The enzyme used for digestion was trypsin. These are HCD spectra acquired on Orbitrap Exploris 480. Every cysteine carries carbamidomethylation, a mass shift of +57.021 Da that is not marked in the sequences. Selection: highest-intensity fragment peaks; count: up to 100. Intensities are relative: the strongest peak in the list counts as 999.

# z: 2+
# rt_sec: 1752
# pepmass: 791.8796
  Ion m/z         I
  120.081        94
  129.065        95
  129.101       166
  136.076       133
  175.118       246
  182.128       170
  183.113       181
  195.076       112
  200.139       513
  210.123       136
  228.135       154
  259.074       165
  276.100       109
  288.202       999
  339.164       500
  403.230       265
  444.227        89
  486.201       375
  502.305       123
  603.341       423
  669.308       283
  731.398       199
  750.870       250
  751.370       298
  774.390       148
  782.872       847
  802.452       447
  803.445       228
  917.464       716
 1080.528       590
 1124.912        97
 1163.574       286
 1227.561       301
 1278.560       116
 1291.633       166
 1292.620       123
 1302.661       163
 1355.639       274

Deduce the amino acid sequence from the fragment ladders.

The 2+ precursor ion, m/z 791.8796, has neutral mass 1581.745 Da.

With water plus a proton (19.018) as the starting point, the y ladder from the C-terminus reads:
y1 175.118: +156.100 = R
y2 288.202: +113.084 = L/I
y3 403.230: +115.028 = D
y4 502.305: +99.075 = V
y5 603.341: +101.036 = T
y6 731.398: +128.057 = Q
y7 802.452: +71.054 = A
y8 917.464: +115.012 = D
y9 1080.528: +163.064 = Y
y10 1227.561: +147.033 = M(+15.99)
y11 1355.639: +128.078 = Q
Last y ion to whole peptide (MH+): 227.11 = perhaps L/I + N, or Q + V (order unknown)

So far the sequence reads [227.11 Da]QM[Oxidation]YDAQTVDLR, with masses in place of the unread parts. L stands for leucine or isoleucine, which have the same mass.

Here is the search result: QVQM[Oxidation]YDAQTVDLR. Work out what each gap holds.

QV weighs 227.127, for the gap of 227.11.
Its calculated mass is 1581.746 Da, and the precursor gives 1581.745.

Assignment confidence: 99%
Marked peaks:
  136.076 Imm-Y
  175.118 y(1)
  200.139 a(2)
  210.123 b(2)-H2O
  228.135 b(2)
  276.100 QM[Oxidation] internal
  288.202 y(2)
  339.164 b(3)-NH3
  403.230 y(3)
  486.201 b(4)-NH3
  502.305 y(4)
  603.341 y(5)
  669.308 y(11)-H2O 2+
  731.398 y(6)
  782.872 precursor-H2O 2+
  802.452 y(7)
  917.464 y(8)
  1080.528 y(9)
  1227.561 y(10)
  1355.639 y(11)